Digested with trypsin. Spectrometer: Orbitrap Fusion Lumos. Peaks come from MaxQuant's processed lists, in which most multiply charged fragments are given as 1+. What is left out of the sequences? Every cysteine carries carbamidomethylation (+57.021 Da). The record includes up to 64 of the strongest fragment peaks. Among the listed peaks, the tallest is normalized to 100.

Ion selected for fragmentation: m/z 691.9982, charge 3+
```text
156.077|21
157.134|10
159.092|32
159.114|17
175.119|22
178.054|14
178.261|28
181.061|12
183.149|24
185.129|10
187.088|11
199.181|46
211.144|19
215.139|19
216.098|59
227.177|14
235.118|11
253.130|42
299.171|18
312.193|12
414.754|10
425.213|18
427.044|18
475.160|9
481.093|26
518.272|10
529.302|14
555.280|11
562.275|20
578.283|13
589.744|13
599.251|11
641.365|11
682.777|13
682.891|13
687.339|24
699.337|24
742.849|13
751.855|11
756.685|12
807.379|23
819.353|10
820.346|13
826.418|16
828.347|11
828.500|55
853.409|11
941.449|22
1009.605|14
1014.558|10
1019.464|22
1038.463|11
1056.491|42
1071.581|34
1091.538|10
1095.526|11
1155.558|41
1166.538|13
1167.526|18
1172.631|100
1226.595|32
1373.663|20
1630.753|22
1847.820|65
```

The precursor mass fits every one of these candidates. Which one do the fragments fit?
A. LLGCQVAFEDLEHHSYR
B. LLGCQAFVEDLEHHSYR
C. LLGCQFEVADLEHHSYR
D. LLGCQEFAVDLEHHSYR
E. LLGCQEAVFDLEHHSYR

Which one? D, LLGCQEFAVDLEHHSYR. The b and y ions that match come to 10 for A, 10 for B, 11 for C, 15 for D and 12 for E.

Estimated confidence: 0.99
Explained peaks:
ion	m/z
y15	1847.82
a2	199.18
y8	1056.49
y9	1155.56
y10	1226.60
y11^2+	687.34
y5	699.34
y13-NH3^2+	807.38
y1	175.12
y7	941.45
y13	1630.75
y4	562.28
y11	1373.66
y3	425.21
b2	227.18
y9^2+	578.28
y12-H2O^2+	742.85
y8-H2O	1038.46
y12^2+	751.86
int GCQE	475.16